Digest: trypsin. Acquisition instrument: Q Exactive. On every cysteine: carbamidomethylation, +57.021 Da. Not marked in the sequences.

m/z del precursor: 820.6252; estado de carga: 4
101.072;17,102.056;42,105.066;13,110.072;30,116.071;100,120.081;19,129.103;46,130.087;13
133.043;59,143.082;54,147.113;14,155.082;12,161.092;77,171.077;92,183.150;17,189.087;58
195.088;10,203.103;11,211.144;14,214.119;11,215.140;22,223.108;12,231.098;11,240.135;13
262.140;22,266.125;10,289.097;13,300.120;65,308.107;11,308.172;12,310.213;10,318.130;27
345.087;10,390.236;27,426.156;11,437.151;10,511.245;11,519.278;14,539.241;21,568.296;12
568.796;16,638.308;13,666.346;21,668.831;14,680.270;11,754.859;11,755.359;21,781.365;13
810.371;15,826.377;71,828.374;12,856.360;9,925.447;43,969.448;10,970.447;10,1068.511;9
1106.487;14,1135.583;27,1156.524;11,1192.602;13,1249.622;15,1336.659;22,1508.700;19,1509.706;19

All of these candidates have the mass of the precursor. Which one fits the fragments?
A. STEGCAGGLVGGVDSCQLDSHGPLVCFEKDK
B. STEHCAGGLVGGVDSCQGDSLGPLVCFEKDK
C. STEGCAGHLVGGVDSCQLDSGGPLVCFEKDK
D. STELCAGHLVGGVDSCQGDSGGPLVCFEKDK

D fits best. The b and y ions that match come to 13 for A, 13 for B, 16 for C and 21 for D.

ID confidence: 99%
Peaks accounted for:
  101.072 Q immonium
  102.056 E immonium
  110.072 H immonium
  120.081 F immonium
  129.103 y1-H2O
  130.087 y1-NH3
  133.043 C(cam) immonium
  147.113 y1
  155.082 GP internal
  161.092 a2
  171.077 b2-H2O
  183.150 PL-CO internal
  189.087 b2
  195.088 GH internal
  203.103 TE-CO internal
  211.144 PL internal
  214.119 VGG internal
  231.098 TE internal
  262.140 y2
  266.125 AGH internal
  289.097 CQ internal
  300.120 b3-H2O
  308.107 CF internal
  308.172 GHL internal
  310.213 PLV internal
  318.130 b3
  390.236 y3
  426.156 CAGH internal
  437.151 CFE internal
  519.278 y4
  568.296 y9(2+)
  568.796 y9(2+) isotope
  666.346 y5
  668.831 y12(2+)
  754.859 y14(2+)
  810.371 y15-NH3(2+)
  826.377 y6
  856.360 b8
  925.447 y7
  969.448 b9
  970.447 b9 isotope
  1068.511 b10
  1106.487 y21(2+)
  1135.583 y9
  1192.602 y10
  1249.622 y11
  1336.659 y12
  1508.700 y14
  1509.706 y14 isotope